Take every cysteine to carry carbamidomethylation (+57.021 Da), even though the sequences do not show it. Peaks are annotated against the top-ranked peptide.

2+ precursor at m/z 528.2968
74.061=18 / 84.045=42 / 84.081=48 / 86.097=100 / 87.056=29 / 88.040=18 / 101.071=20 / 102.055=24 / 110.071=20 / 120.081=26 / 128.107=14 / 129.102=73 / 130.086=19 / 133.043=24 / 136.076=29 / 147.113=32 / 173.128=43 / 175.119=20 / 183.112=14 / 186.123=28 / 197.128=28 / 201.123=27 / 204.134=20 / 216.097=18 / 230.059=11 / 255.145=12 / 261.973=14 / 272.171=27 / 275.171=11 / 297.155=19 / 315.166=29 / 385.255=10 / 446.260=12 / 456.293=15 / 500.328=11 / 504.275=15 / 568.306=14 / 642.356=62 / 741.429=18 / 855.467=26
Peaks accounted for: 175.119 (y1 +R); 272.171 (y2 +P); 385.255 (y3 +L); 456.293 (y4 +A); 642.356 (y6 +DA); 741.429 (y7 +V); 855.467 (y8 +N); 201.123 (b2 +VT); 315.166 (b3 +N); 255.145 (y2-NH3); 183.112 (b2-H2O); 297.155 (b3-H2O); 173.128 (a2); 216.097 (int(TN)); 74.061 (imm(T)); 86.097 (imm(L/I)); 87.056 (imm(N)); 88.040 (imm(D))
Peptide call: VTNVDAALPR (0.99)
Theoretical neutral mass: 1054.5771 Da
Explained intensity: 49%
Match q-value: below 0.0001
Protein match: Beta-hexosaminidase (TRIADDRAFT_60782, B3S8X9)

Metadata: This sample is of Trichoplax sp. H2 origin. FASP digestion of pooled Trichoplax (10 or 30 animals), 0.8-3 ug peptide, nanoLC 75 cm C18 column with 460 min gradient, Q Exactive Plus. The proteins were cleaved with trypsin. Precursor fragmentation: HCD.